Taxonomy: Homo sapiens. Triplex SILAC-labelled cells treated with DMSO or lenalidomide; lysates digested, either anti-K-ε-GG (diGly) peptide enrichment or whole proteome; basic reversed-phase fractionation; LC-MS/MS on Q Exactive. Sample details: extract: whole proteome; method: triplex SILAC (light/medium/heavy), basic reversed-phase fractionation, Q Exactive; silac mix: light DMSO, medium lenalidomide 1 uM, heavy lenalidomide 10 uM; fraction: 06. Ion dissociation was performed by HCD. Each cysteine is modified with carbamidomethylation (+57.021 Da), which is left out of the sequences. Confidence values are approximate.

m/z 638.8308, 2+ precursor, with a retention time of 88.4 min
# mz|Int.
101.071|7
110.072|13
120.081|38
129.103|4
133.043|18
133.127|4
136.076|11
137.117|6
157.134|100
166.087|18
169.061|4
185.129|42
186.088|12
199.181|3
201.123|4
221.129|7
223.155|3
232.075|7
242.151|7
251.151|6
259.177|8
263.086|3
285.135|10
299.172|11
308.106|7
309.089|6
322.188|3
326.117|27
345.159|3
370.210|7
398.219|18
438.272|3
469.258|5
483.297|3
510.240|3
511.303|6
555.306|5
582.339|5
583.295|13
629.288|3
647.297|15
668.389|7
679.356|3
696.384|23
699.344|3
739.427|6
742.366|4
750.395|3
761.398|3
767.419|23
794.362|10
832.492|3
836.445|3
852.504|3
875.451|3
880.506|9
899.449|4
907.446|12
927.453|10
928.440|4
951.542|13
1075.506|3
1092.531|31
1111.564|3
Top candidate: ALGQLFHIACF
Conf.: 99%
Other candidates: n/a
Molecular formula: C60H89N15O14S; Precursor error: +2.8 ppm; Intensity explained: 76%; Protein: Zyxin (ZYX, Q15942); Species: Homo sapiens; Precursor neutral mass: 1275.647 Da; Order not shown by the fragments: A1-L2
Peak identities: immonium Q at 101.071, immonium H at 110.072, immonium F at 120.081, immonium C(cam) at 133.043, a2 at 157.134, y1 at 166.087, b2 at 185.129, int GQ at 186.088, int HI-CO at 223.155, int AC at 232.075, b3 at 242.151, int HI at 251.151, int FH at 285.135, int LGQ at 299.172, y2-H2O at 308.106, int HIA at 322.188, y2 at 326.117, int IAC at 345.159, b4 at 370.210, int LFH at 398.219, int FHIA at 469.258, b5 at 483.297, y4 at 510.240, int LFHI at 511.303, y5 at 647.297, a7 at 739.427, b7-NH3 at 750.395, b7 at 767.419, y6 at 794.362, a8 at 852.504, b8 at 880.506, y7 at 907.446, b9 at 951.542, y9-NH3 at 1075.506, y9 at 1092.531, b10 at 1111.564